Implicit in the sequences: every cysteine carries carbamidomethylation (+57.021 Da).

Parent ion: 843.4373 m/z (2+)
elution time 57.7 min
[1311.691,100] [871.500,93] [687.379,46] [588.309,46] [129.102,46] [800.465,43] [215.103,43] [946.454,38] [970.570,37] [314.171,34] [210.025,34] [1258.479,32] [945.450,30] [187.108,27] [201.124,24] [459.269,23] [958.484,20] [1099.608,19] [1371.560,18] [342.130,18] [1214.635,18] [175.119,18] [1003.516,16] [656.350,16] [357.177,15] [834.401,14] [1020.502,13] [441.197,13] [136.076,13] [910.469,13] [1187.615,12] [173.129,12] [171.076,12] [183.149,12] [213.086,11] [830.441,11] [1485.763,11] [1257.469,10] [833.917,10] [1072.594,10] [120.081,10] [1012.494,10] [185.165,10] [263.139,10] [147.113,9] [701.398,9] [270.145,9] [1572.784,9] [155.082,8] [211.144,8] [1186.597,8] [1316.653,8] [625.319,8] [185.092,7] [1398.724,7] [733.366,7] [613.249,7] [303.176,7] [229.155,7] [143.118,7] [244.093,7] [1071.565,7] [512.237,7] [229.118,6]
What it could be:
#1 ISSSPDEVALVEGVQR (confident, 99%)
PTMs: none
Explained intensity: 51%
Bond coverage: 14 of 15
Species: Homo sapiens
Observed mass: 1684.860 Da
Residues whose order the peaks leave open: G13-V14
Ions assigned: 173.129: a2; 175.119: y1; 185.092: int(SP); 201.124: b2; 213.086: int(PD); 229.118: int(EV); 270.145: b3-H2O; 303.176: y2; 342.130: int(PDE); 357.177: b4-H2O; 441.197: int(PDEV); 459.269: y4; 512.237: int(PDEVA); 588.309: y5; 625.319: int(PDEVAL); 656.350: y12²⁺; 687.379: y6; 800.465: y7; 871.500: y8; 970.570: y9; 1099.608: y10; 1214.635: y11; 1311.691: y12; 1398.724: y13; 1485.763: y14; 1572.784: y15

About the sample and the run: Organism of origin: Homo sapiens. Sample details: material: lung tissue; clinical group: lung adenocarcinoma tumor; method: nanoLC-MS/MS, Q Exactive Plus, data-dependent, label-free. The spectra were recorded with HCD fragmentation.